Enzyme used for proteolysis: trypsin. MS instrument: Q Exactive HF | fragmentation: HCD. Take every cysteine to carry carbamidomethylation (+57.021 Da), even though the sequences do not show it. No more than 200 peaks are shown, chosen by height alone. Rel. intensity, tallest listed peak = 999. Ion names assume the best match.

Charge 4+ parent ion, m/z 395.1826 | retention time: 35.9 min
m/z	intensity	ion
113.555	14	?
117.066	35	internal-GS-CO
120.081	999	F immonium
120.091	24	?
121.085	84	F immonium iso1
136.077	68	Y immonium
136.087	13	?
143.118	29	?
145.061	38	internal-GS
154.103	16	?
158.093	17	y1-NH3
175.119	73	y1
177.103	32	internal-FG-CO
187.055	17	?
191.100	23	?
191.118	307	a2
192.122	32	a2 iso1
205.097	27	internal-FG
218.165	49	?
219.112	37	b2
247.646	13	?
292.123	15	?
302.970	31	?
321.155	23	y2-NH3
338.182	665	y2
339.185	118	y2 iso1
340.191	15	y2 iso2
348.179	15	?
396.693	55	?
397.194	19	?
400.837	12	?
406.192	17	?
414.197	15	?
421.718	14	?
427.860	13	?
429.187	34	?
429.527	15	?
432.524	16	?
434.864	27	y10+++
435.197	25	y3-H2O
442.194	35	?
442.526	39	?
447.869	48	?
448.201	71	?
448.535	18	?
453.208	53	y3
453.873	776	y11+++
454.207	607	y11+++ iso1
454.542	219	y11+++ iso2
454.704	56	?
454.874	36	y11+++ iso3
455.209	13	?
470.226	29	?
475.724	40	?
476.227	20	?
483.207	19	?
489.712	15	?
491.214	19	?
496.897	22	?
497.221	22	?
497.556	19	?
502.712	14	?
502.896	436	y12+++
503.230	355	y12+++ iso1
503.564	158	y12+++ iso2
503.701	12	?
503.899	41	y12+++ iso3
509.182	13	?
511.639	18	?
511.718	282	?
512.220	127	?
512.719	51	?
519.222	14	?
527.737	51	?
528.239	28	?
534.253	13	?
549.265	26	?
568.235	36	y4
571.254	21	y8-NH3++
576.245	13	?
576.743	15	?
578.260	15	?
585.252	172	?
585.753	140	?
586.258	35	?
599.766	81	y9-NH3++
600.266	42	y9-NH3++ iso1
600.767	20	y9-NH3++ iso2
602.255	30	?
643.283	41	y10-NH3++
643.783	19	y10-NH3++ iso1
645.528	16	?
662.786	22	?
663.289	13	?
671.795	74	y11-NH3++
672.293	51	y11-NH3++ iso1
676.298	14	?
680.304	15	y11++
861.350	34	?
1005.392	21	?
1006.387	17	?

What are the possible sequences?
AFGSGYRRDDDYR
Match confidence: firm

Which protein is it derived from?
Eukaryotic translation initiation factor 4B (EIF4B, P23588), residues 280 to 292.